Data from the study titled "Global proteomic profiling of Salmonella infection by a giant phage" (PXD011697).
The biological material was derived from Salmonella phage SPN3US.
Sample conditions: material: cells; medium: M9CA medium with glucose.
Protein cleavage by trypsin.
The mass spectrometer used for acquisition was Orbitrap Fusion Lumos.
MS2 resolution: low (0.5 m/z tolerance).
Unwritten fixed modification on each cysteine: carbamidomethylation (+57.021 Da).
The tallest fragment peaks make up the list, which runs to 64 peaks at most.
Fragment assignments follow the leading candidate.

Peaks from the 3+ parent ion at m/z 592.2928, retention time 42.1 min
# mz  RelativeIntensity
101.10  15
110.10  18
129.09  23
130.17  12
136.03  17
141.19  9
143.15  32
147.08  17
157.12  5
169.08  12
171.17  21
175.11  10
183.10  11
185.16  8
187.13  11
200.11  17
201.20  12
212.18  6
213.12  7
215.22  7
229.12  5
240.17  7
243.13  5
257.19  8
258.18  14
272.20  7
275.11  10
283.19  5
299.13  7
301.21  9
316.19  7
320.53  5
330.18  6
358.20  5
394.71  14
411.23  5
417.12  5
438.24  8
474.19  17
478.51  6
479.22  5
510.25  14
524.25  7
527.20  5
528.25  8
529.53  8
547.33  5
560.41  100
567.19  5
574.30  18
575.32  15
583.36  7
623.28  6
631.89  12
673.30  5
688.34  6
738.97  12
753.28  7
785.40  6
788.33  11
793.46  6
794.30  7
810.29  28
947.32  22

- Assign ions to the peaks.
  imm H (110.10), y_1-18 (129.09), imm Y (136.03), a_2 (143.15), y_1 (147.08), b_2 (171.17), y_2-17 (258.18), y_2 (275.11), b_3 (299.13), y_3 (438.24), y_8^2 or b_9-18^2 (474.19), y_4 (567.19), y_10^2 (574.30), y_11^2 (631.89), y_12^2 (688.34), y_13^2 (738.97), y_6 (753.28), y_7 (810.29), y_8 (947.32)

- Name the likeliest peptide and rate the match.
  VAQTLDSIHGGEEYQK
Chance of being right: 0.99
Also possible: none

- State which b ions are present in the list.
  b2 and b3.